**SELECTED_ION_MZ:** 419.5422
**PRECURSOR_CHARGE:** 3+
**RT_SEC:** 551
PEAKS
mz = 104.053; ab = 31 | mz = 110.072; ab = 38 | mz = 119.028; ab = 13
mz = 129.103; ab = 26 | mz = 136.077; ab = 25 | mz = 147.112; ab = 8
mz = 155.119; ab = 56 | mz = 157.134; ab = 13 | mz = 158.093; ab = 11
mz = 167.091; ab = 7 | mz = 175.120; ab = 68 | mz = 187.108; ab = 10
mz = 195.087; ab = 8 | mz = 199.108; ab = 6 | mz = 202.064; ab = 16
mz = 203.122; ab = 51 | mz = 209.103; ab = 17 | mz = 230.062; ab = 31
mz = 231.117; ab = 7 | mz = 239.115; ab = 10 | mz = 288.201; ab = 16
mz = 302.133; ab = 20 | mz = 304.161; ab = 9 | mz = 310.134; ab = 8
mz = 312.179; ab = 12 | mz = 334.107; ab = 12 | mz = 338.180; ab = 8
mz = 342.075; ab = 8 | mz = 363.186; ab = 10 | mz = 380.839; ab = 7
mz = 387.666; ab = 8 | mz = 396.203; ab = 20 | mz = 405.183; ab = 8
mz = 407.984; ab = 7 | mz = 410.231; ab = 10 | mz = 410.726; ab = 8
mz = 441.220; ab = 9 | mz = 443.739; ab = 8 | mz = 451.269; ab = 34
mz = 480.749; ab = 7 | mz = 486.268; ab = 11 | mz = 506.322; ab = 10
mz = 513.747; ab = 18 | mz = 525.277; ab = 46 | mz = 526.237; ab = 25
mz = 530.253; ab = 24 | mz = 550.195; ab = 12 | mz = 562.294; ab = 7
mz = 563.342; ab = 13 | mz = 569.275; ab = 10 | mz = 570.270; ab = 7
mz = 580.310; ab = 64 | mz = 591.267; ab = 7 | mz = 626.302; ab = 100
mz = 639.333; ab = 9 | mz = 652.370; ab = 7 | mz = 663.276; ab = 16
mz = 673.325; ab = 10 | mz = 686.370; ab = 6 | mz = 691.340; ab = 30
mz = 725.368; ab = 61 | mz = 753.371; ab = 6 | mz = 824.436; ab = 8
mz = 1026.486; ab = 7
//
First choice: VMSDVVGQEHR (high, 99%)
Modified residues: none
Elemental formula: C51H85N17O18S
Precursor error: +5.4 ppm
Share of listed intensity explained: 40%
Bonds covered: 8 of 10
Source protein: Flagellum-specific ATP synthase (DEACI_0267, A0A8S0Y4I3)
Neutral mass: 1255.605 Da
Peak labels: 104.05 imm(M); 110.07 imm(H); 158.09 y1-NH3; 175.12 y1; 203.12 a2; 231.12 b2; 302.13 internal SDV; 312.18 y2; 334.11 internal MSD; 363.19 y6(2+); 441.22 y3; 513.75 y9(2+); 569.28 y4; 570.27 y10-H2O(2+); 626.30 y5; 725.37 y6; 824.44 y7; 1026.49 y9

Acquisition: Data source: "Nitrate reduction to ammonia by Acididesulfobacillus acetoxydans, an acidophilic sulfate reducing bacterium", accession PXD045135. This sample is of Acididesulfobacillus acetoxydans origin. Sample details: strain: DSM 29876; material: cells; medium: anoxic basal medium with glycerol and yeast extract; time: mid-exponential phase; treatment: nitrate as electron acceptor (20 mM nitrate). Enzyme used for proteolysis: trypsin. MS instrument: Orbitrap Exploris 480 | fragmentation: HCD.